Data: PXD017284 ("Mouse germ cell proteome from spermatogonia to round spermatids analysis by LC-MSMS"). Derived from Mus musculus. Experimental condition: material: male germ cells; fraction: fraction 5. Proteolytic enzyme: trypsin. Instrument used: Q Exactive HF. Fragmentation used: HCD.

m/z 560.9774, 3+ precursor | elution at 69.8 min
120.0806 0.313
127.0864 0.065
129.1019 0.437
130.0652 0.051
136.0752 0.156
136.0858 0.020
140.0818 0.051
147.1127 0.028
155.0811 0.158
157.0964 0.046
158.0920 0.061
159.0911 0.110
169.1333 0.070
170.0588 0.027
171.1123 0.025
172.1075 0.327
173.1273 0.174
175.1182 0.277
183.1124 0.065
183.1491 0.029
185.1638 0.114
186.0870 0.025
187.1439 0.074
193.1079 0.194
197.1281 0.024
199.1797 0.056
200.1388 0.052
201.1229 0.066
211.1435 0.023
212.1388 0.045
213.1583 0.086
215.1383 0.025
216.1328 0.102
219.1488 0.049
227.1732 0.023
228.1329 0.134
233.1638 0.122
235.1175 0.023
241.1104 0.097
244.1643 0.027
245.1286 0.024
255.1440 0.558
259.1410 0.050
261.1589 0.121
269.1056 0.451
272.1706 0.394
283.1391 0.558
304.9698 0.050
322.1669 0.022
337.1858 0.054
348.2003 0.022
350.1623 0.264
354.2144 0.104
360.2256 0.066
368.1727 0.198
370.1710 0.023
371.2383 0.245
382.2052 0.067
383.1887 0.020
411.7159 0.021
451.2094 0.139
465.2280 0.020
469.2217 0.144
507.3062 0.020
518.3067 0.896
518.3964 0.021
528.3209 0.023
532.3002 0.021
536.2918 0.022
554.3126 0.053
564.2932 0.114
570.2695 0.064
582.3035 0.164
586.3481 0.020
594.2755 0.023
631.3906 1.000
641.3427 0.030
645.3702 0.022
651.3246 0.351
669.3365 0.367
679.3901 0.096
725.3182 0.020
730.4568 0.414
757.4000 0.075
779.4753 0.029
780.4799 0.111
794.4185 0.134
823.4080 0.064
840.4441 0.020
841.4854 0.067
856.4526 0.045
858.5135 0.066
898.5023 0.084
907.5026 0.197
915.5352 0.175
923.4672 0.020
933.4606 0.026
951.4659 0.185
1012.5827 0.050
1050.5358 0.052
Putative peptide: HMVTLSPGQVLFVPR (prob. 0.99)
Modifications: none; Theoretical neutral mass: 1679.9181 Da; Intensity explained: 75%; Protein: HSPB1-associated protein 1 (Hspbap1, Q8BK58); Position in protein: 239-253; Organism: Mus musculus; Order not fixed by the main ion series: H1-M2
Marked peaks: 175.12 is y1+; 272.17 is y2+; 371.24 is y3+; 518.31 is y4+; 631.39 is y5+; 730.46 is y6+; 858.51 is y7+; 915.54 is y8+; 1012.58 is y9+; 269.11 is b2+; 368.17 is b3+; 469.22 is b4+; 582.30 is b5+; 669.34 is b6+; 823.41 is b8+; 951.47 is b9+; 1050.54 is b10+; 158.09 is y1-NH3+; 255.14 is y2-NH3+; 354.21 is y3-NH3+; 841.49 is y7-NH3+; 898.50 is y8-NH3+; 350.16 is b3-H2O+; 451.21 is b4-H2O+; 564.29 is b5-H2O+; 651.32 is b6-H2O+; 933.46 is b9-H2O+; 241.11 is a2+; 554.31 is a5+; 641.34 is a6+; 923.47 is a9+; 127.09 is int(PG-CO); 155.08 is int(PG); 169.13 is int(VP-CO); 173.13 is int(VT-CO); 183.11 is int(VT-H2O); 185.16 is int(VL-CO); 186.09 is int(GQ); 187.14 is int(TL-CO); 197.13 is int(VP); 200.14 is int(QV-CO); 201.12 is int(VT); 213.16 is int(VL); 215.14 is int(TL); 228.13 is int(QV); 233.16 is int(LF-CO); 261.16 is int(LF); 283.14 is int(PGQ); 360.23 is int(VLF); 370.17 is int(SPGQ); 382.21 is int(PGQV); 120.08 is F immonium